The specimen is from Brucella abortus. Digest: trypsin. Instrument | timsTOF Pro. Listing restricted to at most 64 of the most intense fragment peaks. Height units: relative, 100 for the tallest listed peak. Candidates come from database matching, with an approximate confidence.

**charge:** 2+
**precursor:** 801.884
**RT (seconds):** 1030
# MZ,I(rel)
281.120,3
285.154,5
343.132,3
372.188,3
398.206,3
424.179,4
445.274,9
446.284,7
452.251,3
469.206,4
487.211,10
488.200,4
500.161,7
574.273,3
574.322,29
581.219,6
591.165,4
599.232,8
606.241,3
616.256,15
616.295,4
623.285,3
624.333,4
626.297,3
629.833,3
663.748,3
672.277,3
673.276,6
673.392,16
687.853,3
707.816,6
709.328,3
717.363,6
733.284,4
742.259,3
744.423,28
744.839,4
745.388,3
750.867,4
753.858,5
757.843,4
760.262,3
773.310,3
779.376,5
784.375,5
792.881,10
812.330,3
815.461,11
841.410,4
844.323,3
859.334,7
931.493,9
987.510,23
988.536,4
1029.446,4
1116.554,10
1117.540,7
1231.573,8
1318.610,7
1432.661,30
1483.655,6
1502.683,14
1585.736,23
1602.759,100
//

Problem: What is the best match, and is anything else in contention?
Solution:
1. VANSDEGN(deam)AAVEQAVK: 98%

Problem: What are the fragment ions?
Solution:
285.154,b3
372.188,b4
445.274,y4
469.206,b5-H2O
487.211,b5
574.322,y5
599.232,b6-NH3
616.256,b6
616.295,y12(2+)
673.276,b7
673.392,y6
707.816,y14-H2O(2+)
744.423,y7
792.881,p-H2O(2+)
815.461,y8
859.334,b9
987.510,y10
1029.446,b11
1116.554,y11
1231.573,y12
1318.610,y13
1432.661,y14
1602.759,p